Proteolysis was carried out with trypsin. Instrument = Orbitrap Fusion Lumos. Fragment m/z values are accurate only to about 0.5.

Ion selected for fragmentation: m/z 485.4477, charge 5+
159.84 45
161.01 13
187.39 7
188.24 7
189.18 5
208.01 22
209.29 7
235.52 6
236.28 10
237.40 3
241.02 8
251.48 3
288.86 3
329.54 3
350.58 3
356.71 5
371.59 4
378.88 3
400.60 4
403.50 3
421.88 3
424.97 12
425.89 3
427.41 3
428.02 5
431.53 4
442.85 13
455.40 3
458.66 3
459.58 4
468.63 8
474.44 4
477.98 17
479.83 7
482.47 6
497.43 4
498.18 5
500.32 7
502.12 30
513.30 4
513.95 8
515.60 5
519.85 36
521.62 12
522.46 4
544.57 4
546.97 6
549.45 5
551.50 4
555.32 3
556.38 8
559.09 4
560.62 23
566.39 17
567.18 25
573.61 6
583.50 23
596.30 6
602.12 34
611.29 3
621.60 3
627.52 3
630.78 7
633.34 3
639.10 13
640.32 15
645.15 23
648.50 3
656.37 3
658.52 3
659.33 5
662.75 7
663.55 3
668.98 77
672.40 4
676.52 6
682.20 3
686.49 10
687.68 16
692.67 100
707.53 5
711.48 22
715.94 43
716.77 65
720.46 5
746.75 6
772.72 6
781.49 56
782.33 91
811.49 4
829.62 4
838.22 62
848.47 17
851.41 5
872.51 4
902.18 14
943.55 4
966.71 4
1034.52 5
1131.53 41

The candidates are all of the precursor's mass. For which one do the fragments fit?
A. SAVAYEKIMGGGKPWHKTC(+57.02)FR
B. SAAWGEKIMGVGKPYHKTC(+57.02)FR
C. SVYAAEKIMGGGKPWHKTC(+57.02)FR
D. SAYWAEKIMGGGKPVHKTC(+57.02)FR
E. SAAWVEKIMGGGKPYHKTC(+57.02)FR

SVYAAEKIMGGGKPWHKTC(+57.02)FR, choice C.

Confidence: 0.99
Fragment matches:
711.48 → y5
848.47 → y6
424.97 → y6++
1034.52 → y7
1131.53 → y8
687.68 → y11++
715.94 → y12++
477.98 → y12+++
781.49 → y13++
521.62 → y13+++
838.22 → y14++
902.18 → y15++
602.12 → y15+++
966.71 → y16++
645.15 → y16+++
566.39 → y8++ or y4-NH3